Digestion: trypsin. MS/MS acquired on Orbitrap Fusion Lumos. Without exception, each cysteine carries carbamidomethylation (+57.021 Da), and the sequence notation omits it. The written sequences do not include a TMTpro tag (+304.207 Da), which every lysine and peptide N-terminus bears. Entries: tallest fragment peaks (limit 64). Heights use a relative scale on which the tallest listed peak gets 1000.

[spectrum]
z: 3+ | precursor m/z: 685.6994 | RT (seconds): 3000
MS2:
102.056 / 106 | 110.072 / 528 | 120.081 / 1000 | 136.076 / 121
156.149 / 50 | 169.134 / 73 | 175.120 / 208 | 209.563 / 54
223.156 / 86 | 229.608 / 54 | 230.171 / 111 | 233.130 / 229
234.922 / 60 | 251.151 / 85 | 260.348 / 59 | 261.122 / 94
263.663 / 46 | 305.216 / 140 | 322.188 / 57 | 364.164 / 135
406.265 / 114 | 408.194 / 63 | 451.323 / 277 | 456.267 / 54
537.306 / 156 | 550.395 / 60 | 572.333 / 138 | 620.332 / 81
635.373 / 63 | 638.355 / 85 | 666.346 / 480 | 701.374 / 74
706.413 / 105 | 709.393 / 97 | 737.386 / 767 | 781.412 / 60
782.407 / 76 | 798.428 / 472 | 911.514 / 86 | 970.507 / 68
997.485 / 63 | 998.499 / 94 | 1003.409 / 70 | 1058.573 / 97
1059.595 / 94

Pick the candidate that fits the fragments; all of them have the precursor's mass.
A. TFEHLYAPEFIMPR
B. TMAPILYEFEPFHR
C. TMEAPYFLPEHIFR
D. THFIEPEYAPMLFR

Candidate C. Matched b and y ions by option: 2 for A, 3 for B, 13 for C and 3 for D.

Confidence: 99%
Labelled peaks: imm. E 102.056, imm. H 110.072, imm. F 120.081, imm. Y 136.076, y1 175.120, int. HI-CO 223.156, int. PY-CO 233.130, int. HI 251.151, int. PY 261.122, cleaved tag 305.216, y2 322.188, int. PEH 364.164, b1 406.265, int. PYF 408.194, y7++ 456.267, b2 537.306, y4 572.333, a3 638.355, b3 666.346, y5 701.374, a4 709.393, b4 737.386, y6-NH3 781.412, y6 798.428, y7 911.514, b6 997.485, y8 1058.573